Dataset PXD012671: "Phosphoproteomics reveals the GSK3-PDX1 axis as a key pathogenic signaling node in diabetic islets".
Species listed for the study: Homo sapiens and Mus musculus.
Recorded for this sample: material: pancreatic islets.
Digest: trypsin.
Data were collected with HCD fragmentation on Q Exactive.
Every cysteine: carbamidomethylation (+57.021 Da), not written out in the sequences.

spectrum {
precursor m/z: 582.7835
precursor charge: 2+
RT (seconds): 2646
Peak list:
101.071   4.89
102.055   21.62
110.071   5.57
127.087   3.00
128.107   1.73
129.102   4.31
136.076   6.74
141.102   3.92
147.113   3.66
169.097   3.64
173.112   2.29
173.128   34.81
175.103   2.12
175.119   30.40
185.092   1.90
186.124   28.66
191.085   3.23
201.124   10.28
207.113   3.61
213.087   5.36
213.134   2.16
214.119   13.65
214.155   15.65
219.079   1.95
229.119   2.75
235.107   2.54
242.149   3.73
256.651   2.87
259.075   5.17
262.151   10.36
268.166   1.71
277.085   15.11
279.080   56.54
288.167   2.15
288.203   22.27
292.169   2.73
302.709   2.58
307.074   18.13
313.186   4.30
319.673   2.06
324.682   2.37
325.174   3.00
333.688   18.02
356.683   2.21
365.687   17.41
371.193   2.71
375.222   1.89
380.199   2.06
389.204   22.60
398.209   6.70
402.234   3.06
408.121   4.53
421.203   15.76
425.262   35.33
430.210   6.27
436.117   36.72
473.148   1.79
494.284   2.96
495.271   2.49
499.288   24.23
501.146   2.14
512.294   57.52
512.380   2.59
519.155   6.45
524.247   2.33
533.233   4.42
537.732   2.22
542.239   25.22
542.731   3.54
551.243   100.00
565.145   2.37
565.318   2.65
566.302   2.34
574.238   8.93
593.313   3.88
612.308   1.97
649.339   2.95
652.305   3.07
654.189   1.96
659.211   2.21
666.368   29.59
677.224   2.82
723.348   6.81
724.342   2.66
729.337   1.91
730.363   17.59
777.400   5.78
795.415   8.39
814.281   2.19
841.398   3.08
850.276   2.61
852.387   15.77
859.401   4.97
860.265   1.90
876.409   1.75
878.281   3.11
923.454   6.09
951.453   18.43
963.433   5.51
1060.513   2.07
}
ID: NVVEAQFDSR (very likely)
Formula: C49H77N15O18 | Mass error: -4.0 ppm | Matched intensity: 17% | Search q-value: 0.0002 | Protein: Carboxypeptidase B (CPB1, P15086) | Location: 99-108 | Organism: Homo sapiens | Residues whose order the peaks leave open: N1-V2, F7-D8
Peak identities: y1 = 175.119 | y2 = 262.151 | y4 = 524.247 | y5 = 652.305 | y6 = 723.348 | y7 = 852.387 | y8 = 951.453 | b2 = 214.119 | b3 = 313.186 | a2 = 186.124 | imm Q = 101.071 | imm E = 102.055